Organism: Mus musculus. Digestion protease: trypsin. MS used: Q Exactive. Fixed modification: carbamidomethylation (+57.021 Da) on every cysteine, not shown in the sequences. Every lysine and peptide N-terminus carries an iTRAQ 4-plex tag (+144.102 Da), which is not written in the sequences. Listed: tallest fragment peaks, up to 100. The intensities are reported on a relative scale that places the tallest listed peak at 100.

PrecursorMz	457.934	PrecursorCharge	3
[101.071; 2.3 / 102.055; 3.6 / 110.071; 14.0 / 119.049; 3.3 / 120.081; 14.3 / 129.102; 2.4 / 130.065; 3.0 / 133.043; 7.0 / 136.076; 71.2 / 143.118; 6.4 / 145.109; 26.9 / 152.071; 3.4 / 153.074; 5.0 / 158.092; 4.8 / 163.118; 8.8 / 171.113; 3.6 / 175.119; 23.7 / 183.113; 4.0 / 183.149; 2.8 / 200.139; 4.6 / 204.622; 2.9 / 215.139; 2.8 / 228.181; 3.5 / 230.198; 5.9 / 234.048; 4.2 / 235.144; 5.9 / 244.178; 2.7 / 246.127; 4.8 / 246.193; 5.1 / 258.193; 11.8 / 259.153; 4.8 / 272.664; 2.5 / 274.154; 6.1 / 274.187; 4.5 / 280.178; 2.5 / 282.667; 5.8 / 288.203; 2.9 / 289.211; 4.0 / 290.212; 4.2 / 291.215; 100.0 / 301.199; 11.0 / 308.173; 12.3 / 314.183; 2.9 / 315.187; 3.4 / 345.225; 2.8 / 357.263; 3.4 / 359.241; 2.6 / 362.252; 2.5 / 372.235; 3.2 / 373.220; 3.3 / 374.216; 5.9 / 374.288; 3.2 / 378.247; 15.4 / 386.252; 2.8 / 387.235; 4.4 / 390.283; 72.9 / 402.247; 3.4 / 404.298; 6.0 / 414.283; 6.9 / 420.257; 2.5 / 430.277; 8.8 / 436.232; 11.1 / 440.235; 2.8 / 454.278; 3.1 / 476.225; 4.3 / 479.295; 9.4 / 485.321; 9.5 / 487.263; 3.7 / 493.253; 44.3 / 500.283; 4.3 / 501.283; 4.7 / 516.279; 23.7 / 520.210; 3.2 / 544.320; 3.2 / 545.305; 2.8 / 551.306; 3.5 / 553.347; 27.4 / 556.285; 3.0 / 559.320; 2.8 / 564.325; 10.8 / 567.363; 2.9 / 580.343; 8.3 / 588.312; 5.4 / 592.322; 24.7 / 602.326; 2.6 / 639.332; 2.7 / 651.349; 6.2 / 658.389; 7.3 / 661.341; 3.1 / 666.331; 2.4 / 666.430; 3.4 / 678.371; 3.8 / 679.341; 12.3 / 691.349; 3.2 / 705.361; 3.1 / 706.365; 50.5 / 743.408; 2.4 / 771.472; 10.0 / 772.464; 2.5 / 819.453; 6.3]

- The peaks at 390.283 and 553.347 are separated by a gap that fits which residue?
  Measured gap 163.064 versus residue mass 163.063: a match to tyrosine (Y).

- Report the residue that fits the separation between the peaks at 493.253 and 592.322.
  With a residue mass of 99.068, valine (V) matches the gap of 99.069.

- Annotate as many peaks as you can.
  291.215 → y1
390.283 → y2
553.347 → y3
666.430 → y4
308.173 → b1
436.232 → b2
493.253 → b3
592.322 → b4
706.365 → b5
819.453 → b6
274.187 → y1-NH3
476.225 → b3-NH3
280.178 → a1
564.325 → a4
678.371 → a5
101.071 → immonium Q
136.076 → immonium Y
145.109 → whole tag

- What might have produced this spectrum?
  1. YQGVNLYVK (prob. 99%)

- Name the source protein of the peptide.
  Polyadenylate-binding protein 1 (Pabpc1, P29341), residues 291 to 299; it is shared, with other genes numbering 1.